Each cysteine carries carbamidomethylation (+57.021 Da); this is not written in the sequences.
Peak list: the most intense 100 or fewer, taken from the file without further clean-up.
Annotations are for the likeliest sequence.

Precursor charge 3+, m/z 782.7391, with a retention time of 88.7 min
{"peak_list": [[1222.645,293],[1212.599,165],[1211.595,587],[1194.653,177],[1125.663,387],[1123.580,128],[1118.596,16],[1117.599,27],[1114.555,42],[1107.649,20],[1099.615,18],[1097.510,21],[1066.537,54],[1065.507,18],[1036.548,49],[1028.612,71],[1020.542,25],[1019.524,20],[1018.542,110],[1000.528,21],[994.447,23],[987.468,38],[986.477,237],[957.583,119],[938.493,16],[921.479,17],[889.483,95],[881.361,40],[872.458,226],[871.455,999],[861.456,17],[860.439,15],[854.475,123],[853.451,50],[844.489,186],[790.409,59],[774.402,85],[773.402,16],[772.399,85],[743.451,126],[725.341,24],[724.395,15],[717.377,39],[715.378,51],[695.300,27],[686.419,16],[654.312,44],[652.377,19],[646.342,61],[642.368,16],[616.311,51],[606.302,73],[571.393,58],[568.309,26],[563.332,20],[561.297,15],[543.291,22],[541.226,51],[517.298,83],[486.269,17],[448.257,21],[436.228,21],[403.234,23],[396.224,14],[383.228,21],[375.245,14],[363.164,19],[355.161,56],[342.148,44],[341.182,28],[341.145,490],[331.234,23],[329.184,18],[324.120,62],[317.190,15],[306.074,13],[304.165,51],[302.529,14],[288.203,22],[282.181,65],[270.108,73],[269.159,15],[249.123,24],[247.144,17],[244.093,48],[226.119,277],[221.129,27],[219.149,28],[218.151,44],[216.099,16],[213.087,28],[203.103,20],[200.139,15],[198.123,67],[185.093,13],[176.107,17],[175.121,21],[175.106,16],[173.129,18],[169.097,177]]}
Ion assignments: 218.15 (y2+); 331.23 (y3+); 517.30 (y5+); 646.34 (y6+); 717.38 (y7+); 774.40 (y8+); 871.46 (y9+); 436.23 (y9++); 986.48 (y10+); 1114.56 (y11+); 1211.60 (y12+); 606.30 (y12++); 249.12 (b2+); 363.16 (b4+); 790.41 (b9+); 889.48 (b10+); 1036.55 (b11+); 200.14 (y2-H2O+); 853.45 (y9-H2O+); 1097.51 (y11-NH3+); 616.31 (b7-H2O+); 715.38 (b8-H2O+); 772.40 (b9-H2O+); 1018.54 (b11-H2O+); 1117.60 (b12-H2O+); 221.13 (a2+); 185.09 (int DP-CO); 198.12 (int PQ-CO); 213.09 (int DP); 216.10 (int TGG); 219.15 (int VF-CO); 226.12 (int PQ); 244.09 (int QD); 247.14 (int VF); 270.11 (int DPG); 304.17 (int GVF); 329.18 (int TGGI); 341.15 (int PQD); 355.16 (int PGAE); 403.23 (int VGVF); 541.23 (int PGAEGE); 342.15 (int PQD isotope); 773.40 (b9-H2O+ isotope); 872.46 (y9+ isotope); 1118.60 (b12-H2O+ isotope); 1212.60 (y12+ isotope)
Candidates: {"FTGGIGTVGVFVPQDPGAEGELAK": "very high"}
Mods: none | Calculated monoisotopic mass: 2345.1903 Da | Mass error: +2.2 ppm | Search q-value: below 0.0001 | Neutral mass: 2345.195 Da | Residues the ladder does not order: F1-T2, I5-G9, G20-E21, A23-K24
Another precursor seems to contribute: TTPVRDALPDGVPALTGDVLAIR/3 at m/z 783.10, with 175.12 (y1+); 203.10 (b2+); 288.20 (y2+); 571.39 (y5+); 686.42 (y6+); 844.49 (y8+); 854.48 (b8+); 1028.61 (y10+); 1123.58 (b11+); 1125.66 (y11+); 1222.65 (b12+)

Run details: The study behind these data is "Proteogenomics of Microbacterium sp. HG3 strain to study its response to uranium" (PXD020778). The sample was taken from Microbacterium sp. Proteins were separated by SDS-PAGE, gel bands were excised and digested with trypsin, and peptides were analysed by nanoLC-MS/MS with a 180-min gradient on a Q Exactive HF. Sample details: strain: HG3. The peptides come from proteins digested with trypsin. Spectra were acquired on Q Exactive HF.